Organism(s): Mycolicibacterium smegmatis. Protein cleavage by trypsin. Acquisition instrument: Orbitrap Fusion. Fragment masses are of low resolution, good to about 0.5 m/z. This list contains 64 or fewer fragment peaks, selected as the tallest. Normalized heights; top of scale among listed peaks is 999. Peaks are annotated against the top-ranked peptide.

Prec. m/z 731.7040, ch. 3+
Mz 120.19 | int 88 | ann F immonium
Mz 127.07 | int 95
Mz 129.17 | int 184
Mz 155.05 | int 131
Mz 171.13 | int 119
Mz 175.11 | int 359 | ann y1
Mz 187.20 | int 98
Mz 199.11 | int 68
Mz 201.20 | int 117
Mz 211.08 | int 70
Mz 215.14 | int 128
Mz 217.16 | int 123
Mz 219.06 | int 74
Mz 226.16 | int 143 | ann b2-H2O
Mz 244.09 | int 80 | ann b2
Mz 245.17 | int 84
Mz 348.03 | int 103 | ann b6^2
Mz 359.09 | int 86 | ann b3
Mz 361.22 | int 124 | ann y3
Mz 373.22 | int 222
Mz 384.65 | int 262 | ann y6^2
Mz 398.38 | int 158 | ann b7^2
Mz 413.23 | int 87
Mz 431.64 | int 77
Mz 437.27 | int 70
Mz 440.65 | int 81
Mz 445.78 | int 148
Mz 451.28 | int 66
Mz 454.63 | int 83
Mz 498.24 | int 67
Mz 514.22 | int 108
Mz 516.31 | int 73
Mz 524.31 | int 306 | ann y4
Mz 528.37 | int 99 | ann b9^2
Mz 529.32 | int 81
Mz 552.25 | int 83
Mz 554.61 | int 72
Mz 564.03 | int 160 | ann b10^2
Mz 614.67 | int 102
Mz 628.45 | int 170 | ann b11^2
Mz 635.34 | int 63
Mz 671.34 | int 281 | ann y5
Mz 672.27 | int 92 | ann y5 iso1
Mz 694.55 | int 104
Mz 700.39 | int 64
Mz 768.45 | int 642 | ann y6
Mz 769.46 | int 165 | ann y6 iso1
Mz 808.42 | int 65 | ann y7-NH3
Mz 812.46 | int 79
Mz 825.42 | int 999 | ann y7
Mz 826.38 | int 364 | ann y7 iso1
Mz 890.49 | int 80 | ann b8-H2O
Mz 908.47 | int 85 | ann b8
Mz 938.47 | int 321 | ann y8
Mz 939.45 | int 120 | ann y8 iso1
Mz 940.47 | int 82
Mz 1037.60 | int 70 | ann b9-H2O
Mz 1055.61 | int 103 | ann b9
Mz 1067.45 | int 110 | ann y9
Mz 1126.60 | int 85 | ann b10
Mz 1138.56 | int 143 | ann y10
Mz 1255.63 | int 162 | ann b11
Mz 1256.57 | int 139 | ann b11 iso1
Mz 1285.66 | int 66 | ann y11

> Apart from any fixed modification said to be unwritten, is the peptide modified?
No, none.

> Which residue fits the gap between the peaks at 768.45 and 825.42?
The peaks are 56.97 apart, matching glycine (G) with residue mass 57.02.

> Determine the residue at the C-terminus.
R = arginine.

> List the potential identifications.
DKDVVHTLFAEIGPFYADR [99%]

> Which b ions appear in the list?
b2, b3, b6, b7, b8, b9, b10 and b11.

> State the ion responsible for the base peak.
That peak, m/z 825.42, is y7: the last 7 residues (GPFYADR), charge 1+.

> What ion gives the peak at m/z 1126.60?
Ion b10 is the peak at m/z 1126.60: the first 10 residues (DKDVVHTLFA), charge 1+.